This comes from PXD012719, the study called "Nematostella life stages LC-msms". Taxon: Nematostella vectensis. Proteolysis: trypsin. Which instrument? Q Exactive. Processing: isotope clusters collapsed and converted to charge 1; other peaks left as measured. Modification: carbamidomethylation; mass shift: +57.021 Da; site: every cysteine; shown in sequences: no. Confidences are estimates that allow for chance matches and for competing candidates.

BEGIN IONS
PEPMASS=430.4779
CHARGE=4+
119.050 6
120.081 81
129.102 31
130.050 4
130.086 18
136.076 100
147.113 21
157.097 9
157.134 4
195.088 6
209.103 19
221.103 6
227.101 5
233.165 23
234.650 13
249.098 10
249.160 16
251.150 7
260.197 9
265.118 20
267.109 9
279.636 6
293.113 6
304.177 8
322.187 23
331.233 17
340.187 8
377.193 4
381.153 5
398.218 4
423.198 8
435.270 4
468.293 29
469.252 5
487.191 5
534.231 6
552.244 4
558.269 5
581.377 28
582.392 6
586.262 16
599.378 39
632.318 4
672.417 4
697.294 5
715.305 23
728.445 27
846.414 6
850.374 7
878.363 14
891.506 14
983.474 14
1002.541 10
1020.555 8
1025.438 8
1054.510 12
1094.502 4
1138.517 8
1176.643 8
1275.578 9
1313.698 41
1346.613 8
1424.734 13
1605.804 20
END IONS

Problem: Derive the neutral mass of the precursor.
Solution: Using (m/z − 1.00728) × 4, the mass is 1717.882 Da.

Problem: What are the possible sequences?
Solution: LYEHGVEYFLHAIK (0.99)

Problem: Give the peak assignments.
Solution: 120.081 imm. F, 129.102 y1-H2O+, 130.086 y1-NH3+, 136.076 imm. Y, 147.113 y1+, 157.097 internal GV, 195.088 internal HG, 209.103 internal HA, 234.650 y4++, 249.098 internal EH-H2O, 249.160 a2+, 251.150 internal LH, 260.197 y2+, 265.118 internal YE-CO, 267.109 internal EH, 293.113 internal YE, 322.187 internal LHA, 331.233 y3+, 398.218 internal FLH, 423.198 internal EHGV, 435.270 internal LHAI, 468.293 y4+, 487.191 internal YEHG, 581.377 y5+, 728.445 y6+, 891.506 y7+, 1002.541 y8-H2O+, 1020.555 y8+, 1138.517 b9+, 1176.643 y10+, 1313.698 y11+, 1424.734 y12-H2O+, 1605.804 y13+

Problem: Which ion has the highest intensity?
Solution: The peak at m/z 136.076 is assigned to imm. Y, which represents the immonium ion of tyrosine.

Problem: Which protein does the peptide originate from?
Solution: vesicle-fusing ATPase (NEMVEDRAFT_v1g245819, A7SK75), residues 31 to 44.

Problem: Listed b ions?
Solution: b9.